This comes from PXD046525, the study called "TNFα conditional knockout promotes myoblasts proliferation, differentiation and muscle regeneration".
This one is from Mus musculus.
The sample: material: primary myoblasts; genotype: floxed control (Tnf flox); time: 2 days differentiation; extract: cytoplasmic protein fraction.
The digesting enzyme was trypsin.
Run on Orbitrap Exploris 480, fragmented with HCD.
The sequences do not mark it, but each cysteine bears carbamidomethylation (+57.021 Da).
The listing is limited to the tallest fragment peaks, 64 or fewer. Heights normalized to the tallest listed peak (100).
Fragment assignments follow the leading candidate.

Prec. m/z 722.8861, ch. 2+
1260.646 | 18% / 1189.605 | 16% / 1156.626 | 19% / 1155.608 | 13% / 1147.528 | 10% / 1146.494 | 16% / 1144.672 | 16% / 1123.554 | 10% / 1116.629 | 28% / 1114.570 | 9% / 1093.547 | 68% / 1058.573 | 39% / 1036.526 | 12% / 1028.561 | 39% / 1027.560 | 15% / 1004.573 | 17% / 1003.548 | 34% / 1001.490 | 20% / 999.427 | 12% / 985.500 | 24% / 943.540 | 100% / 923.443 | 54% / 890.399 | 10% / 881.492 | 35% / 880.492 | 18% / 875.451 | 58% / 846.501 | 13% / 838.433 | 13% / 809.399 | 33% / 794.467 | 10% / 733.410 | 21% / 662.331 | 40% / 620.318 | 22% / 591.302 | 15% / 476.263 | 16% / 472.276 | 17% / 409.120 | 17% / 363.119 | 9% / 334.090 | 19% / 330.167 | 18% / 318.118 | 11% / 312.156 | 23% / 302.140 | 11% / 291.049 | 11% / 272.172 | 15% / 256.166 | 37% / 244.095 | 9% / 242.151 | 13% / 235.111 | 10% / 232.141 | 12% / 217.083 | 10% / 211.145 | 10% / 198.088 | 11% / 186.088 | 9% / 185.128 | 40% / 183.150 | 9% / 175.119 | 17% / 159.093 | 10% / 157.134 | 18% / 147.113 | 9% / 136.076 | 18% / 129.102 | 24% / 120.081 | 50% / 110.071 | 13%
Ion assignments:
- y(1) +R, 175.12
- y(5), 620.32
- y(6) +I, 733.41
- y(7) +I, 846.50
- y(8) +P, 943.54
- y(8)(2+), 472.28
- y(9) +D, 1058.57
- y(10) +M, 1189.61
- y(11) +A, 1260.65
- b(2) +IA, 185.13
- b(3) +A, 256.17
- b(9), 985.50
- a(2), 157.13
Possible sequences:
1) IAAMDPIICTALR (99%)
Mods: only the fixed ones
Precursor error: -0.1 ppm
Explained intensity: 28%
Species: Mus musculus
Neutral mass: 1443.758 Da
Order not fixed by the main ion series: I1-A2, T10-L12